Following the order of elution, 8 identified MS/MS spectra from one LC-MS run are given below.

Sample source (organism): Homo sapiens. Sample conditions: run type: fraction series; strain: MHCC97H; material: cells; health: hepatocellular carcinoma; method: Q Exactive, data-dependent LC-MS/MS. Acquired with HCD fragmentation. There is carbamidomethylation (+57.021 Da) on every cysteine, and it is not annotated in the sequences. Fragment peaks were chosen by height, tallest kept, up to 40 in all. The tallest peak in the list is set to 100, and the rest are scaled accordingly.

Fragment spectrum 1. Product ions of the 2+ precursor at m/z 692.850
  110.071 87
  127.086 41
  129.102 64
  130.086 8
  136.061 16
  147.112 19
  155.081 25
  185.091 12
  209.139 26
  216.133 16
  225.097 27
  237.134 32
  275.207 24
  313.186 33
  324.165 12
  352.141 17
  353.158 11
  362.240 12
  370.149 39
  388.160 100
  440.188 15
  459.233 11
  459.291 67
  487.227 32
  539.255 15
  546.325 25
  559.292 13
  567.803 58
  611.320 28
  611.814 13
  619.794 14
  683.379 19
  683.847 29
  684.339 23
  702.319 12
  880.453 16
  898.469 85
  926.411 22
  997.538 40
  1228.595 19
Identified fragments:
mz,ion
388.160,b3
110.071,imm(H)
898.469,y8
459.291,y4
129.102,y1-H2O
567.803,y10++
997.538,y9
370.149,b3-H2O
313.186,internal PSK
487.227,b4
237.134,internal HV
683.847,p-H2O++
611.320,y11++
225.097,internal SH
209.139,internal HV-CO
546.325,y5
275.207,y2
684.339,p-NH3++
926.411,b8
147.112,y1
683.379,y6
880.453,y8-H2O
216.133,internal SK
440.188,internal SQHS
619.794,b11++
559.292,y10-NH3++
702.319,b6
362.240,y3
185.091,internal SP
324.165,internal SHV
459.233,a4
353.158,internal SQH
130.086,y1-NH3
First choice: YSHVSQHSPSKK [confident]
Protein: Protein RRP5 homolog (PDCD11, Q14690)
Species: Homo sapiens
Measured neutral mass: 1383.685 Da

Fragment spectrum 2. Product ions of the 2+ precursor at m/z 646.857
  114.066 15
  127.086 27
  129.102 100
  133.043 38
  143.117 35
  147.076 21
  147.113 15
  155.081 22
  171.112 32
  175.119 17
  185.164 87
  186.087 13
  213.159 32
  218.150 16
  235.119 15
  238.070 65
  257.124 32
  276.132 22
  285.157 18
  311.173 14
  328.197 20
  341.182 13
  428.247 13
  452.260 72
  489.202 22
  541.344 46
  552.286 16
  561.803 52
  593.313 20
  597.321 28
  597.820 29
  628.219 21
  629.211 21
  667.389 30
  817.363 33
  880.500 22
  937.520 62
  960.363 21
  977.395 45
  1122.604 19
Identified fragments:
mz,ion
129.102,y1-H2O
452.260,y4
937.520,y10
561.803,y13++
143.117,a2
171.112,b2
257.124,internal AGGA
667.389,y6
597.820,y14++ 13C
597.321,y14++
880.500,y9
1122.604,y13
285.157,b4
218.150,y2
147.113,y1
186.087,internal AGG
First choice: VAGGAGGGVSKPHAK [confident]
Protein: Transcription factor SOX-4 (SOX4, Q06945)
Species: Homo sapiens
Measured neutral mass: 1291.699 Da

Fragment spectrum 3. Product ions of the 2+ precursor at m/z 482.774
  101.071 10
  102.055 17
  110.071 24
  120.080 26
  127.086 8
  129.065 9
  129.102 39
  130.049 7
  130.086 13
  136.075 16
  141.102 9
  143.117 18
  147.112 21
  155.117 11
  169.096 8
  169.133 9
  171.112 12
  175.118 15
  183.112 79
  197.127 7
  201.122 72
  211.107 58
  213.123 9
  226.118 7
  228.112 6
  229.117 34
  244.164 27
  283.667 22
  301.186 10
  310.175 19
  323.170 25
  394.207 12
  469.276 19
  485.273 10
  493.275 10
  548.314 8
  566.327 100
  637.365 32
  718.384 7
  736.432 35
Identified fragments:
mz,ion
566.327,y6
201.122,a2
211.107,b2-H2O
129.102,y1-H2O
736.432,y8
229.117,b2
637.365,y7
244.164,y2
323.170,internal APPG
283.667,y6++
147.112,y1
469.276,y5
310.175,b3-H2O
143.117,internal VA-CO
102.055,a1
130.086,y1-NH3
171.112,internal VA
101.071,internal GA-CO
141.102,internal AP-CO
129.065,internal GA
169.096,internal AP
226.118,internal PGA
130.049,b1
First choice: (ac)-SVVAPPGAPK [confident]
Protein: Eukaryotic peptide chain release factor GTP-binding subunit ERF3A (GSPT1, P15170)
Species: Homo sapiens
Measured neutral mass: 963.533 Da

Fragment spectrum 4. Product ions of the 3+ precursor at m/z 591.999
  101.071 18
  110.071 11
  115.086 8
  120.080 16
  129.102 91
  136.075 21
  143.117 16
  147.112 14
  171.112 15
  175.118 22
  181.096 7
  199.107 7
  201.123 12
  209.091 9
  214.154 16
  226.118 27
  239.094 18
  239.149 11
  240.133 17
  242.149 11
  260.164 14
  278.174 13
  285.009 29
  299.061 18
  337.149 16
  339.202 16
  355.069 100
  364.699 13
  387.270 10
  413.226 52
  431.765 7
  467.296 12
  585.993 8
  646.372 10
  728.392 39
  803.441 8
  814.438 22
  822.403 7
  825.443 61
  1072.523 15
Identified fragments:
mz,ion
825.443,y7
413.226,y7++
728.392,y6
175.118,y1
101.071,imm(Q)
339.202,internal PQL
337.149,b3-H2O
364.699,y6++
467.296,internal KPQL
646.372,y11++
387.270,y3
209.091,b2-H2O
803.441,b7-H2O
585.993,p-H2O+++
199.107,a2
First choice: EPQKPQLKPPEDIVR [fairly confident]
Protein: Tight junction protein 1 (TJP1, Q07157)
Species: Homo sapiens
Measured neutral mass: 1772.975 Da

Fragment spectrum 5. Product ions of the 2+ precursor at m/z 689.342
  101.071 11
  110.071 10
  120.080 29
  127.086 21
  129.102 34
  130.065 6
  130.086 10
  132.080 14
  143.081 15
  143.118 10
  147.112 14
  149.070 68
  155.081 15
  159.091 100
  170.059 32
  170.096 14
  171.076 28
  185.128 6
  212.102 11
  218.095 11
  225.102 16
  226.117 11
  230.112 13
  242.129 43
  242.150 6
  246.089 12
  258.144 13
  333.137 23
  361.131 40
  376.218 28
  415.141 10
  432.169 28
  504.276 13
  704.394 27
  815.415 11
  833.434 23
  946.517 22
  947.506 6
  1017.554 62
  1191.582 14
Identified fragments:
mz,ion
159.091,imm(W)
1017.554,y9
361.131,b2
129.102,y1-H2O
432.169,b3
376.218,y3
704.394,y6
333.137,a2
833.434,y7
946.517,y8
147.112,y1
230.112,internal QT
258.144,y2-NH3
504.276,y4
212.102,internal QT-H2O
101.071,imm(Q)
815.415,y7-H2O
130.086,y1-NH3
185.128,internal AL
242.150,internal LQ
First choice: (carb)-WMALESLQTQK [confident]
Protein: Hepatocyte growth factor receptor (MET, P08581)
Species: Homo sapiens
Measured neutral mass: 1376.669 Da

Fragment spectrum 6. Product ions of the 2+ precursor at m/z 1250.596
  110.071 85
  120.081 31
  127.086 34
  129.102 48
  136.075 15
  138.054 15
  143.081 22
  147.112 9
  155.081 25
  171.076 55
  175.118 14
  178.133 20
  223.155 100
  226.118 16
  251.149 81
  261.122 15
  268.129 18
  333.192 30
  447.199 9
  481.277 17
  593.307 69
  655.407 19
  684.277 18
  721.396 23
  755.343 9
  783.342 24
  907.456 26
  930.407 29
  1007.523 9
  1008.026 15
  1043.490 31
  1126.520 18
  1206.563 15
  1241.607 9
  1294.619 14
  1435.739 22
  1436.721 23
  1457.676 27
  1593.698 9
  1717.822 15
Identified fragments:
mz,ion
223.155,a2
110.071,imm(H)
251.149,b2
593.307,y4
129.102,y1-H2O
1043.490,b9
120.081,imm(F)
333.192,y2
930.407,b8
1457.676,y11
907.456,y7
783.342,b7
721.396,y5
684.277,b6
1717.822,y13
136.075,imm(Y)
1206.563,b10
261.122,internal PY
1294.619,y10
147.112,y1
755.343,a7
447.199,internal PYW
1241.607,p-H2O++
1593.698,b13
First choice: HISEGCVFIYCQVGEKPYWK [confident]
Protein: Thioredoxin domain-containing protein 17 (TXNDC17, Q9BRA2)
Species: Homo sapiens
Measured neutral mass: 2499.177 Da

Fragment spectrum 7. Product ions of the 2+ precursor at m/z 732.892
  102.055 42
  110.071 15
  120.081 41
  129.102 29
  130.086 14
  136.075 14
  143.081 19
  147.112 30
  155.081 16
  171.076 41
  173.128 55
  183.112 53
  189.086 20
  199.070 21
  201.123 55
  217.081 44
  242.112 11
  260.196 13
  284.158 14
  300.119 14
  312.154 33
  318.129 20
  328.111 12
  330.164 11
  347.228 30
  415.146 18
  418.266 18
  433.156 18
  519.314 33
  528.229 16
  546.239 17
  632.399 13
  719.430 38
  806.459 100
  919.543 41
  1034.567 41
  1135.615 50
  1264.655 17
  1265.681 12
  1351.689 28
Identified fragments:
mz,ion
806.459,y8
173.128,a2
201.123,b2
183.112,b2-H2O
1135.615,y11
217.081,internal SE
102.055,imm(E)
919.543,y9
1034.567,y10
719.430,y7
312.154,b3-H2O
519.314,y5
147.112,y1
347.228,y3
129.102,y1-H2O
1351.689,y13
199.070,internal SE-H2O
189.086,internal SE-CO
318.129,internal SET
418.266,y4
433.156,internal SETD
1264.655,y12
546.239,b5
528.229,b5-H2O
300.119,internal SET-H2O
130.086,y1-NH3
632.399,y6
260.196,y2
330.164,b3
First choice: ISETDLSSLTASIK [confident]
Protein: Filamin-B (FLNB, O75369)
Species: Homo sapiens
Measured neutral mass: 1463.769 Da

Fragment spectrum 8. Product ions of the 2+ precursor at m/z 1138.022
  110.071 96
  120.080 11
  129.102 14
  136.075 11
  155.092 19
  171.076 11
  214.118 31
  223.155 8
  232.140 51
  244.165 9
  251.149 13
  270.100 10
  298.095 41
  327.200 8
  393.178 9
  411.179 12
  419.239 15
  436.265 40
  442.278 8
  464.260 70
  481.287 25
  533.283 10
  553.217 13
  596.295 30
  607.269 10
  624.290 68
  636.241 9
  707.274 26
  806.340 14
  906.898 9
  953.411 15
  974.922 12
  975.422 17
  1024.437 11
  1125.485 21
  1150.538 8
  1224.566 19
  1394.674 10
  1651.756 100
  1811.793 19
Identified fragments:
mz,ion
1651.756,y15
110.071,imm(H)
464.260,b4
624.290,b5
232.140,y2
298.095,internal HC
436.265,a4
214.118,b2
596.295,a5
707.274,y6
1125.485,y10
1224.566,y11
1811.793,y16
975.422,y17++ 13C
953.411,y8
806.340,y7
251.149,internal IH
974.922,y17++
411.179,internal IHC
1024.437,y9
120.080,imm(F)
607.269,b5-NH3
1394.674,y13
270.100,internal HC-CO
636.241,y5
327.200,b3
223.155,internal IH-CO
1150.538,b10
First choice: VNIHCPCGLVTAFVACEDGR [confident]
Protein: Trans-3-hydroxy-L-proline dehydratase (L3HYPDH, Q96EM0)
Species: Homo sapiens
Measured neutral mass: 2274.029 Da